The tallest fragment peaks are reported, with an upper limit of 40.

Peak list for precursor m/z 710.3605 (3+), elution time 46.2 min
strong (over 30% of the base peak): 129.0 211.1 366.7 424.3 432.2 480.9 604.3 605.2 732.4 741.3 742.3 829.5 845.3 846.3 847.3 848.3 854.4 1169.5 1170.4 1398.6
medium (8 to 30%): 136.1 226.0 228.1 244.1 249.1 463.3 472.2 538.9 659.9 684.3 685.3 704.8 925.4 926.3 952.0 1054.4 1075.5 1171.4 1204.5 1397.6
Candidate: ARPFPDGLAEDIDKGDVSAR, probability 0.99
Elemental formula: C91H145N27O32
Share of listed intensity explained: 65%
Cleavages seen: 12 of 19
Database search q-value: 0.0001
Labelled peaks:
| m/z | ion |
|---|---|
| 211.1 | b(2)-NH3+ |
| 228.1 | b(2)+ |
| 366.7 | y(7)++ |
| 424.3 | y(8)++ |
| 432.2 | y(4)+ |
| 463.3 | b(9)++ |
| 472.2 | b(4)+ |
| 480.9 | y(9)++ |
| 604.3 | y(6)+ |
| 605.2 | y(6)+ 13C |
| 684.3 | b(6)+ |
| 732.4 | y(7)+ |
| 741.3 | b(7)+ |
| 742.3 | b(7)+ 13C |
| 829.5 | y(16)++ |
| 847.3 | y(8)+ |
| 848.3 | y(8)+ 13C |
| 854.4 | b(8)+ |
| 925.4 | b(9)+ |
| 1054.4 | b(10)+ |
| 1075.5 | y(10)+ |
| 1169.5 | b(11)+ |
| 1204.5 | y(11)+ |
| 1397.6 | b(13)+ |

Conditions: The origin of the sample is Xenopus laevis. The proteins had been digested by trypsin. The spectra come from Orbitrap Fusion, and fragmentation was by HCD. Fragment m/z values are accurate only to about 0.5.